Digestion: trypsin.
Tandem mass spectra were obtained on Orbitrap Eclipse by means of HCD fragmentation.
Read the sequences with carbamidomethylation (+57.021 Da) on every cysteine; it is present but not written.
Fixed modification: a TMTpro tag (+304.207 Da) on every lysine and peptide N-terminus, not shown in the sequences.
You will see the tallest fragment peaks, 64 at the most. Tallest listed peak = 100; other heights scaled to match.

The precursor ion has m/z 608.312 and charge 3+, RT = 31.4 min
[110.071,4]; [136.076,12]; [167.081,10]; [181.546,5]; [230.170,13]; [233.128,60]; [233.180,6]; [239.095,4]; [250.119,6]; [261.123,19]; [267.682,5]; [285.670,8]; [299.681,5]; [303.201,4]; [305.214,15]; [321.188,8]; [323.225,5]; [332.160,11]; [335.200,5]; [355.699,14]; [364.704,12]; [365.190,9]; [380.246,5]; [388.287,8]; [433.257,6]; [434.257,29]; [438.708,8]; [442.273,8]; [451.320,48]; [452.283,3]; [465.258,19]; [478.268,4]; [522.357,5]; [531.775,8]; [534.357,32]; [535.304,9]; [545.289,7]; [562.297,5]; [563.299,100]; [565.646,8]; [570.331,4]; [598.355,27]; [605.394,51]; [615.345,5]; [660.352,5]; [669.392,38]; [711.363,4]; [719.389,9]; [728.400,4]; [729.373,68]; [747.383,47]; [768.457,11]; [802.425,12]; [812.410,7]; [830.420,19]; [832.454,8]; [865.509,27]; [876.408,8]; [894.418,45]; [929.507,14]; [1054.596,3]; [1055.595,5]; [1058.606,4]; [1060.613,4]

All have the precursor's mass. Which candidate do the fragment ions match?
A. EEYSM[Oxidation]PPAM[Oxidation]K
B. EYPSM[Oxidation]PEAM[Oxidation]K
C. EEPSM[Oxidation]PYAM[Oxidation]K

C, i.e. EEPSM[Oxidation]PYAM[Oxidation]K. Count the b and y ions that match: 7 for A, 6 for B and 13 for C.

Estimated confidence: confident
Identified fragments:
ion	m/z
y1	451.320
y2	598.355
y2++	299.681
y3	669.392
y3++	335.200
y4	832.454
y5	929.507
y5++	465.258
b1	434.257
b2	563.299
b3	660.352
b4	747.383
b5	894.418
y2-CH4SO	534.357
y2-CH4SO++	267.682
y3-CH4SO	605.394
y3-CH4SO++	303.201
y4-CH4SO	768.457
y5-CH4SO	865.509
y5-CH4SO++	433.257
b2-H2O	545.289
b4-H2O	729.373
b5-CH4SO	830.420
b5-H2O	876.408
a2	535.304
a4	719.389
PY-CO internal	233.128
PY internal	261.123
PYA internal	332.160
immonium Y	136.076
intact tag	305.214